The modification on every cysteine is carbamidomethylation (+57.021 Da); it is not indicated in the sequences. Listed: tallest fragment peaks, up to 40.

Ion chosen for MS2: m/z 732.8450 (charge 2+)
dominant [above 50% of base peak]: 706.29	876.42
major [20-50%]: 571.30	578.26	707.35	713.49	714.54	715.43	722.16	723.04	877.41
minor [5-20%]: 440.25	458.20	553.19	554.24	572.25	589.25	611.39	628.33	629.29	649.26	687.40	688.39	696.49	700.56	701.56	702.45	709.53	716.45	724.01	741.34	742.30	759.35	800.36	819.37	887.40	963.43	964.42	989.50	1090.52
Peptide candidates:
1. ENMTIGIGAGQMSR [0.99]
PTMs: none
Chemical formula: C58H101N19O21S2
Monoisotopic mass: 1463.6861 Da
Explained intensity: 57%
Bond coverage: 8 of 13
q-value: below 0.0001
Precursor neutral mass: 1463.675 Da
Ions assigned:
- 458.20: b4-18
- 571.30: b5-18
- 578.26: y5
- 589.25: b5
- 611.39: y12^2
- 628.33: b6-18
- 649.26: y6
- 706.29: y7
- 707.35: y7 isotope
- 741.34: b7-18
- 759.35: b7
- 819.37: y8
- 876.42: y9
- 877.41: y9 isotope
- 887.40: b9
- 989.50: y10
- 1090.52: y11

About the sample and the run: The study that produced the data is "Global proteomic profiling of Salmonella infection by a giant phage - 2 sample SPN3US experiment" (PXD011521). Proteins were digested with trypsin. MS used: LTQ Orbitrap Velos. Fragment m/z values are accurate only to about 0.5.